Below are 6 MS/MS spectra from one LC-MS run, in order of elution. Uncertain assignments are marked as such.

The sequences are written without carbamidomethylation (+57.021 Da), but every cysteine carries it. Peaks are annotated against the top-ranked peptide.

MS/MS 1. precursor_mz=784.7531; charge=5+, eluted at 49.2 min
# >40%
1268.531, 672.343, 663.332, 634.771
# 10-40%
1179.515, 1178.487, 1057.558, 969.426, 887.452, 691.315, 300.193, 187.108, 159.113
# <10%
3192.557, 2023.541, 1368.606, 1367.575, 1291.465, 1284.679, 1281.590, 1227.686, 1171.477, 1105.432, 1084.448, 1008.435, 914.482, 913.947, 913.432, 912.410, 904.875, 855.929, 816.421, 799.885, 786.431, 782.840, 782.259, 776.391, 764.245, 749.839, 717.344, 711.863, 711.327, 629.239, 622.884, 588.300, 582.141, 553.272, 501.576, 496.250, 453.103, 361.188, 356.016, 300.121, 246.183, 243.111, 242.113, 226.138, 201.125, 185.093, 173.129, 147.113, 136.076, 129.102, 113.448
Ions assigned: y(1) at 147.113 | y(13)²⁺ at 749.839 | y(15)²⁺ at 855.929 | y(16)²⁺ at 913.432 | b(13)²⁺ at 782.840 | b(15)²⁺ at 904.875 | b(19)²⁺ at 1105.432 | b(22)²⁺ at 1268.531 | y(1)-H2O at 129.102 | Imm-Y at 136.076
Putative peptide: HEIDSYDDRFQSADETGQDLVNANHEASDEVREK (low, 60%); else something unlisted (low, 40%)
Measured neutral mass: 3918.729 Da

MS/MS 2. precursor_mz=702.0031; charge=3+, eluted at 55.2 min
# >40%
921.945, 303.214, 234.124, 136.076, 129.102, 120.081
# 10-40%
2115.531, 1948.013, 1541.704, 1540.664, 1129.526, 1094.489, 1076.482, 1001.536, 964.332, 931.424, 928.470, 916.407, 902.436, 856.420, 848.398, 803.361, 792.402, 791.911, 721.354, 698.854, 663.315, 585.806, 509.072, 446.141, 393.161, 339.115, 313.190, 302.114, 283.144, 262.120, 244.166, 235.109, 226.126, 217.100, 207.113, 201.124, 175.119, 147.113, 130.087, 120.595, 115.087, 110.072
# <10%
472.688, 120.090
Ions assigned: y(1) at 175.119 | y(2) at 303.214 | y(9)²⁺ at 585.806 | y(11)²⁺ at 698.854 | y(13)²⁺ at 791.911 | y(14)²⁺ at 856.420 | y(15)²⁺ at 921.945 | b(2) at 262.120 | b(3) at 393.161 | a(2) at 234.124 | int(WD) at 302.114 | Imm-F at 120.081
Putative peptide: NFMESVPEPRPSEWDKR (high, 90%)
Precursor mass error: +1.5 ppm; Explained intensity: 41%; Bonds covered: 7 of 16; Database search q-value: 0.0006; Measured neutral mass: 2102.987 Da

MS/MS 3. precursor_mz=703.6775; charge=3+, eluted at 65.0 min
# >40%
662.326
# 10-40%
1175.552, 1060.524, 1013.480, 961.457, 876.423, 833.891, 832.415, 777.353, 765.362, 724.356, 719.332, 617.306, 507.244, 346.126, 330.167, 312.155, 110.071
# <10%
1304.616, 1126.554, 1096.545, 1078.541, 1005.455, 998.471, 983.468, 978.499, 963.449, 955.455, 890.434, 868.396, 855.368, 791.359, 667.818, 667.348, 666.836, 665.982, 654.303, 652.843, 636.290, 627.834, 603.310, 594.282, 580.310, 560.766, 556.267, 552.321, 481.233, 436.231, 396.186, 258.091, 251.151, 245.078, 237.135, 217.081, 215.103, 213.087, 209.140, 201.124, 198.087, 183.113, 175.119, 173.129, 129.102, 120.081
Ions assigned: y(14)²⁺ at 724.356 | b(7) at 662.326 | b(8) at 791.359 | b(9) at 890.434 | b(10) at 961.457 | y(1)-H2O at 129.102 | y(8)-NH3 at 876.423 | y(15)-NH3²⁺ at 765.362
Putative peptide: SGSSIMVEVATGPSDSATREK (low, 45%); else IEFGVVYSCVEGKMYTAR (very low, 5%); else something unlisted (low, 50%)
Measured neutral mass: 2108.011 Da

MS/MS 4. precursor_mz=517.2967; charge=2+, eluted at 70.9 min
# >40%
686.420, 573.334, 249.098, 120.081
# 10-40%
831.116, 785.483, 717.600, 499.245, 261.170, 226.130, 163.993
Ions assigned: y(5) at 573.334 | y(6) at 686.420 | y(7) at 785.483 | b(2) at 249.098
Putative peptide: [Gln->pyro-Glu]-QHVLGDLLR (high, 90%)
Precursor mass error: +7.0 ppm; Explained intensity: 52%; Bonds covered: 3 of 8; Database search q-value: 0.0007; Measured neutral mass: 1032.579 Da

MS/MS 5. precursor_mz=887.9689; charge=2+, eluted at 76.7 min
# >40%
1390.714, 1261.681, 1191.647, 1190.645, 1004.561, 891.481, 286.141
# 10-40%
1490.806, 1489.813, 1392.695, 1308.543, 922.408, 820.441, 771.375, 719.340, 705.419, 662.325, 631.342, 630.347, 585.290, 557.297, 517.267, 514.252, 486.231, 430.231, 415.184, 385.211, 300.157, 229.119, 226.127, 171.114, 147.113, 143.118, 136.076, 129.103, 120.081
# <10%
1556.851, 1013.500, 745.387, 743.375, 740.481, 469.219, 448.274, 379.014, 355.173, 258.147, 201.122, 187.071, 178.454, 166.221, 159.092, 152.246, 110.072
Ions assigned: y(1) at 147.113 | y(4) at 448.274 | y(6) at 705.419 | y(7) at 820.441 | y(8) at 891.481 | y(9) at 1004.561 | y(10) at 1190.645 | y(11) at 1261.681 | y(11)²⁺ at 631.342 | y(12) at 1390.714 | y(13) at 1489.813 | y(13)²⁺ at 745.387 | b(2) at 187.071 | b(3) at 286.141 | b(4) at 385.211 | b(5) at 514.252 | b(6) at 585.290 | b(7) at 771.375 | y(1)-H2O at 129.103 | a(3) at 258.147 | a(6) at 557.297 | a(7) at 743.375 | int(SL) at 201.122 | int(VE) at 229.119 | int(VEA) at 300.157 | Imm-W at 159.092 | y(10) M+1 at 1191.647 | y(13) M+1 at 1490.806
Putative peptide: ADVVEAWIADKETSLK (very high, 99%)
Precursor mass error: +4.7 ppm; Explained intensity: 71%; Bonds covered: 11 of 15; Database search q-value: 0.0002; Measured neutral mass: 1773.923 Da

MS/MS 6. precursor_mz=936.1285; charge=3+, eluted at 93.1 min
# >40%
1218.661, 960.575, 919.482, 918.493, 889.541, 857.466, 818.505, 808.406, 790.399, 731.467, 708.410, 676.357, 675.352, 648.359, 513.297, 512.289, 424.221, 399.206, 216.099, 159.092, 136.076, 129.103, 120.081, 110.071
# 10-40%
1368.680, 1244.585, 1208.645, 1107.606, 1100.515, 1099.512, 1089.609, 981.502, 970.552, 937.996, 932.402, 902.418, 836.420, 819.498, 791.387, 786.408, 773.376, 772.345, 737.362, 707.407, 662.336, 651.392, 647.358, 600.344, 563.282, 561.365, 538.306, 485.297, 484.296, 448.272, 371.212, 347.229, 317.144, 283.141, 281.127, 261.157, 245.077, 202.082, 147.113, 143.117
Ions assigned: y(1) at 147.113 | y(3) at 347.229 | y(4) at 448.272 | y(5) at 561.365 | y(7) at 731.467 | y(8) at 818.505 | y(9) at 889.541 | y(10) at 960.575 | y(11) at 1089.609 | y(12) at 1218.661 | y(17)²⁺ at 937.996 | b(8) at 932.402 | y(1)-H2O at 129.103 | Imm-W at 159.092
Putative peptide: ESDEETQIKVNWEEEAASGLLTSLK (high, 90%)
Precursor mass error: +2.9 ppm; Explained intensity: 23%; Bonds covered: 11 of 24; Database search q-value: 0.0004; Measured neutral mass: 2805.364 Da

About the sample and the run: This sample is of Homo sapiens origin. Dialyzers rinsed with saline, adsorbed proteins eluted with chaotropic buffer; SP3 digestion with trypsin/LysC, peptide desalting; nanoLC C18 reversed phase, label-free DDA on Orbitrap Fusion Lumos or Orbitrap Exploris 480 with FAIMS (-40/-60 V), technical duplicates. Experimental condition: material: hemodialysis membrane eluate; clinical group: end stage renal disease; treatment: hemodialysis; extract: chaotropic buffer elution; time: day 5; method: Orbitrap Exploris 480 with FAIMS. Cleaved with trypsin. Fragmented using HCD.